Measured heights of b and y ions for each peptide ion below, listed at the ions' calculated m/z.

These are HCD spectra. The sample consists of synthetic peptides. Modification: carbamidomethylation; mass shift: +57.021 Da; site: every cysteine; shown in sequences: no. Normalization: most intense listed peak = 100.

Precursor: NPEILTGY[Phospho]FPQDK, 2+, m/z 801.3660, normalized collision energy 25
• 147.113 (int. 9) y1
• 212.103 (int. 39) b2
• 262.140 (int. 3) y2
• 341.146 (int. 51) b3
• 454.230 (int. 51) b4
• 487.251 (int. 27) y4
• 567.314 (int. 26) b5
• 634.320 (int. 16) y5
• 668.361 (int. 13) b6
• 744.345 (int. 26) y12^2
• 877.349 (int. 16) y6
• 934.371 (int. 75) y7
• 968.412 (int. 3) b8
• 1035.418 (int. 100) y8
• 1115.481 (int. 10) b9
• 1148.502 (int. 87) y9
• 1261.586 (int. 33) y10
• 1390.629 (int. 4) y11

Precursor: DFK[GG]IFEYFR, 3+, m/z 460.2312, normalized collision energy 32
• 175.119 (int. 25) y1
• 243.129 (int. 3) y3^2
• 253.124 (int. 3) b3^2
• 263.103 (int. 9) b2
• 322.187 (int. 27) y2
• 381.184 (int. 3) y5^2
• 485.251 (int. 90) y3
• 505.241 (int. 60) b3
• 558.795 (int. 2) y7^2
• 614.293 (int. 100) y4
• 618.325 (int. 17) b4
• 761.362 (int. 90) y5
• 765.393 (int. 4) b5
• 874.446 (int. 16) y6
• 894.436 (int. 2) b6

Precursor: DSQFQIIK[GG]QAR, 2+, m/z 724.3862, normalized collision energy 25
• 175.119 (int. 19) y1
• 203.066 (int. 3) b2
• 246.156 (int. 18) y2
• 331.125 (int. 30) b3
• 374.215 (int. 37) y3
• 478.193 (int. 30) b4
• 485.793 (int. 4) y7^2
• 559.327 (int. 19) y8^2
• 606.252 (int. 28) b5
• 616.353 (int. 67) y4
• 623.357 (int. 15) y9^2
• 666.873 (int. 14) y10^2
• 719.336 (int. 37) b6
• 729.437 (int. 100) y5
• 832.420 (int. 22) b7
• 842.521 (int. 87) y6
• 970.579 (int. 79) y7
• 1074.558 (int. 11) b8
• 1117.648 (int. 60) y8
• 1273.654 (int. 8) b10

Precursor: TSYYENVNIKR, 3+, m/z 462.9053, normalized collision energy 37
• 175.119 (int. 100) y1
• 189.087 (int. 29) b2
• 265.674 (int. 4) y4^2
• 303.214 (int. 30) y2
• 315.208 (int. 6) y5^2
• 352.150 (int. 3) b3
• 372.230 (int. 10) y6^2
• 416.298 (int. 25) y3
• 436.751 (int. 10) y7^2
• 518.283 (int. 11) y8^2
• 530.341 (int. 83) y4
• 599.814 (int. 2) y9^2
• 629.409 (int. 42) y5
• 743.452 (int. 93) y6
• 872.495 (int. 92) y7
• 1035.558 (int. 35) y8

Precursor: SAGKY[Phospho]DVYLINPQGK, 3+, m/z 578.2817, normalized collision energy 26
• 147.113 (int. 2) y1
• 159.076 (int. 7) b2
• 204.134 (int. 3) y2
• 328.690 (int. 5) y6^2
• 332.193 (int. 2) y3
• 385.232 (int. 8) y7^2
• 401.163 (int. 5) b7^2
• 429.246 (int. 59) y4
• 466.764 (int. 7) y8^2
• 482.694 (int. 17) b8^2
• 539.236 (int. 22) b9^2
• 543.289 (int. 75) y5
• 656.373 (int. 100) y6
• 702.249 (int. 6) b6
• 769.457 (int. 47) y7
• 787.884 (int. 14) y13^2
• 801.318 (int. 53) b7
• 932.520 (int. 12) y8
• 964.381 (int. 72) b8
• 1077.465 (int. 34) b9

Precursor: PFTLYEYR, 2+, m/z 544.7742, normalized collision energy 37
• 175.119 (int. 23) y1
• 245.128 (int. 31) b2
• 338.182 (int. 58) y2
• 346.176 (int. 14) b3
• 467.225 (int. 7) y3
• 630.288 (int. 35) y4
• 743.372 (int. 31) y5
• 844.420 (int. 100) y6
• 991.488 (int. 61) y7

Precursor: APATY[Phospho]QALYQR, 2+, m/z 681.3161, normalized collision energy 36
• 169.097 (int. 100) b2
• 175.119 (int. 53) y1
• 240.134 (int. 24) b3
• 303.178 (int. 30) y2
• 341.182 (int. 7) b4
• 466.241 (int. 71) y3
• 561.753 (int. 5) y8^2
• 579.325 (int. 50) y4
• 584.212 (int. 2) b5
• 645.798 (int. 46) y10^2
• 650.362 (int. 76) y5
• 712.270 (int. 8) b6
• 778.421 (int. 65) y6
• 1021.450 (int. 54) y7
• 1122.498 (int. 95) y8
• 1193.535 (int. 89) y9
• 1290.588 (int. 6) y10

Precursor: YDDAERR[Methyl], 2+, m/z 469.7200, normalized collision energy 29
• 189.135 (int. 19) y1
• 273.161 (int. 54) y4^2
• 279.098 (int. 4) b2
• 330.675 (int. 100) y5^2
• 345.236 (int. 11) y2
• 388.188 (int. 3) y6^2
• 394.124 (int. 5) b3